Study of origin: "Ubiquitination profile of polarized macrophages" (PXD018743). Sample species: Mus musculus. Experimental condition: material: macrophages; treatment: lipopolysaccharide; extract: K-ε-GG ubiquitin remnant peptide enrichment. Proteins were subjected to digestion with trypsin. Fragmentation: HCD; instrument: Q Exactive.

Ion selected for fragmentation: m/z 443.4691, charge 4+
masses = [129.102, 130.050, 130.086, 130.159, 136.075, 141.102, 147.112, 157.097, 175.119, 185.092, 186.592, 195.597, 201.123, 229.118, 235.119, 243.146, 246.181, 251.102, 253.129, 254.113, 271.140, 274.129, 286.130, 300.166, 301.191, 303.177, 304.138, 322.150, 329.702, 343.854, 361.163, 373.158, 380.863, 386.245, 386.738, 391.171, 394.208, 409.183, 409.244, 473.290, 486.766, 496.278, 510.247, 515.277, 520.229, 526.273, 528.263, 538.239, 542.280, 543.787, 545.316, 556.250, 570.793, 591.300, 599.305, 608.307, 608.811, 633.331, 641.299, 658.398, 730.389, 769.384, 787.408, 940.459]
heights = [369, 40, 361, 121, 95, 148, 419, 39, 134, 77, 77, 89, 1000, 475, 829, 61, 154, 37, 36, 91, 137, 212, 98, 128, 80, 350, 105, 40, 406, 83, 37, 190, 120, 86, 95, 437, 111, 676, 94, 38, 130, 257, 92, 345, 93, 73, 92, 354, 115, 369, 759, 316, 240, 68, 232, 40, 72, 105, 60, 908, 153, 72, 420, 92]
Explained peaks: y1 +K (147.112), y2 +V (246.181), y3 +Y (409.244), y4 +S (496.278), y5 +H (633.331), y6 +P (730.389), y7 +G (787.408), y7^2 (394.208), y8^2 +K[GG] (515.277), y8^3 (343.854), y9^2 +G (543.787), y10^2 +E (608.307), b2 +HP (235.119), b3 +S (322.150), b4 +S (409.183), b5 +F (556.250), y1-H2O (129.102), y1-NH3 (130.086), y10-H2O^2 (599.305), b3-H2O (304.138), b4-H2O (391.171), b5-H2O (538.239), PS-CO internal (157.097), PS internal (185.092), SY internal (251.102), GK[GG] internal (300.166), imm. Y (136.075)
First choice: HPSSFEGK[GG]GPHSYVK
Estimated confidence: 99%
Intensity explained: 49%
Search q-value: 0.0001
Source protein: Lathosterol oxidase (Sc5d, O88822)
Residues: 256-270
Species: Mus musculus